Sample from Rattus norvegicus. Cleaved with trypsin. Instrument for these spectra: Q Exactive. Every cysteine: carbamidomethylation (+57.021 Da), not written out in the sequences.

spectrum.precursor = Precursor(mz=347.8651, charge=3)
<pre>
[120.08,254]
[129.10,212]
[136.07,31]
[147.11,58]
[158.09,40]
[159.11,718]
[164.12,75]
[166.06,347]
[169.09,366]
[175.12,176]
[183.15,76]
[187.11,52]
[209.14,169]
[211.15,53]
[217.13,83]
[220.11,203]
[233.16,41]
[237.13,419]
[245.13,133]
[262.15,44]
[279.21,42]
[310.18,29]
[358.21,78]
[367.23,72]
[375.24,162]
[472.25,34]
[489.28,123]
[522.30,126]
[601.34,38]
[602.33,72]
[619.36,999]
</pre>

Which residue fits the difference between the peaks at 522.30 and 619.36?
The two peaks differ by 97.06; this matches proline (P), residue mass 97.05.

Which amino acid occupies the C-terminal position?
The residue is arginine (R).

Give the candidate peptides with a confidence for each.
SVVHPFLSR [confident]

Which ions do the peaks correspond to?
{"F immonium": 120.08, "y1-NH3": 158.09, "a2": 159.11, "y1": 175.12, "b2": 187.11, "internal VH-CO": 209.14, "internal VH": 237.13, "y2-NH3": 245.13, "y2": 262.15, "y5^2": 310.18, "y3-NH3": 358.21, "y3": 375.24, "y4": 522.30, "y5-H2O": 601.34, "y5-NH3": 602.33, "y5": 619.36}

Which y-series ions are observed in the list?
y1, y2, y3, y4 and y5.

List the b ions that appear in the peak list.
b2.

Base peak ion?
m/z 619.36 represents y5, namely the last 5 residues (PFLSR), charge 1+.